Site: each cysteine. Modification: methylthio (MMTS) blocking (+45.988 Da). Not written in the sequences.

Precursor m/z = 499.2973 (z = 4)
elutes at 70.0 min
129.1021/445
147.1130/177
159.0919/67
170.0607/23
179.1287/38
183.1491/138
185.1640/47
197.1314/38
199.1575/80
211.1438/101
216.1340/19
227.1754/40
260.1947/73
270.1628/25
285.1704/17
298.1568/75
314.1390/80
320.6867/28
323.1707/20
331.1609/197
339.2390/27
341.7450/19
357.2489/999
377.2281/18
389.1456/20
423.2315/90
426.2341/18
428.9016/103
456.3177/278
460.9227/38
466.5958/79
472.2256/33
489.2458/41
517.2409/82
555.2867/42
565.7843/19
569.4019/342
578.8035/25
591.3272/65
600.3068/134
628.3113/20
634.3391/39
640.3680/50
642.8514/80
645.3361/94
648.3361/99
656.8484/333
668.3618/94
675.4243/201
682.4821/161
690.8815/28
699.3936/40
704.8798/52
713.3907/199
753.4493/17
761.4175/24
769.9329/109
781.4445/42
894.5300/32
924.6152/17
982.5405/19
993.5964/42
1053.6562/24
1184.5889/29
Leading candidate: KSDWKPAKEEIILVPLK - 99%
Modifications: none | Calculated mass: 1993.1612 Da | Intensity explained: 78% | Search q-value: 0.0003 | Protein: Uncharacterized protein (POCTA_138.1.T0090058, A0A8S1SCR8) | Location: 7082-7098 | Precursor neutral mass: 1993.160 Da | Order not shown by the fragments: K1-S2, P6-K8
Peak identities: 129.1021 [y1-H2O] | 147.1130 [y1] | 159.0919 [imm W] | 179.1287 [y3++] | 183.1491 [internal PL-CO] | 211.1438 [internal PL] | 216.1340 [b2] | 227.1754 [internal II] | 260.1947 [y2] | 323.1707 [b5++] | 331.1609 [b3] | 339.2390 [y3-H2O] | 341.7450 [y6++] | 357.2489 [y3] | 389.1456 [internal SDW] | 426.2341 [internal PAKE] | 456.3177 [y4] | 489.2458 [a4] | 517.2409 [b4] | 569.4019 [y5] | 600.3068 [b10++] | 628.3113 [b5-NH3] | 645.3361 [b5] | 648.3361 [b11-NH3++] | 656.8484 [b11++] | 668.3618 [internal PAKEEI] | 675.4243 [y12++] | 682.4821 [y6] | 704.8798 [b12-NH3++] | 713.3907 [b12++] | 761.4175 [b13-NH3++] | 769.9329 [b13++] | 924.6152 [y8] | 1053.6562 [y9]

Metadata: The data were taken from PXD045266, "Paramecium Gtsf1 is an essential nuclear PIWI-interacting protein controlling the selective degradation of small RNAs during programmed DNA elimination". The sample under study is from Paramecium triaurelia. Sample details: strain: 51; material: whole cells; time: about 1.5 h before onset of autogamy; extract: anti-FLAG immunoprecipitation. Protease for the digest: trypsin. The peptides were measured on LTQ Orbitrap Elite.